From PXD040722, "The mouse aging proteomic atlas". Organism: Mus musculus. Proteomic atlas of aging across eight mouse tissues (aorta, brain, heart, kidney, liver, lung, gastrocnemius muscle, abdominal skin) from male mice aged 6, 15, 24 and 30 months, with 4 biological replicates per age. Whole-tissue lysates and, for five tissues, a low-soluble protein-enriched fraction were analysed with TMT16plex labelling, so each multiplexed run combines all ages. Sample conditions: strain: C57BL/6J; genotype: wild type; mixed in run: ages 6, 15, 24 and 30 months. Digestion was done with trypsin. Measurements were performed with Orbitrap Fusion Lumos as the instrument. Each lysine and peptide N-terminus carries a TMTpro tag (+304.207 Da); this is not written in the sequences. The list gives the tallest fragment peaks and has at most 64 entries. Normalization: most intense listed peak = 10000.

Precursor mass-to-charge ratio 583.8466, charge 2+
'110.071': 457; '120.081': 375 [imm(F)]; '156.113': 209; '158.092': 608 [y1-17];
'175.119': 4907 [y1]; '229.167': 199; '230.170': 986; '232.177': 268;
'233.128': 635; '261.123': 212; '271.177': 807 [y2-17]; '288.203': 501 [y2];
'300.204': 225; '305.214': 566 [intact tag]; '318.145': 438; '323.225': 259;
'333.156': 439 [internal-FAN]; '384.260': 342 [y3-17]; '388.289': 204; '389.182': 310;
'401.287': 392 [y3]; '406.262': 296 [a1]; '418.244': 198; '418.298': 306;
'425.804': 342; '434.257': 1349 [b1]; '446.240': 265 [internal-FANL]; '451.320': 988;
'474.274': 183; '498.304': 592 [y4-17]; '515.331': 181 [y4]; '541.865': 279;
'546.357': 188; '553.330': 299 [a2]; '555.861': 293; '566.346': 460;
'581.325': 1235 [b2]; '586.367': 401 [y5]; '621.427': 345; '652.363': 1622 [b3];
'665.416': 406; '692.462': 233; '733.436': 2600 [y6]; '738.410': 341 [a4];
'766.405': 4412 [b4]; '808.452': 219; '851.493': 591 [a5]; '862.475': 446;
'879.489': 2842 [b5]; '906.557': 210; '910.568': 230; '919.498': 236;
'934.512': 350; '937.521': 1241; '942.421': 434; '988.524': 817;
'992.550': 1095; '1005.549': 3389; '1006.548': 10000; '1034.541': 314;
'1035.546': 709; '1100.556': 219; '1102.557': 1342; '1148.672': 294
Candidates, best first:
1. EFANLIR 0.99
Modifications: only the fixed ones; Chemical formula: C47[13C]7H88N12[15N]2O14; Calculated monoisotopic mass: 1165.6780 Da; Precursor error: +0.6 ppm; Share of listed intensity explained: 46%; Backbone bonds with an ion: 6 of 6; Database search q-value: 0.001; From protein: Transmembrane and coiled-coil domain protein 3 (Tmcc3, Q8R310); Position in protein: 205-211; Precursor neutral mass: 1165.679 Da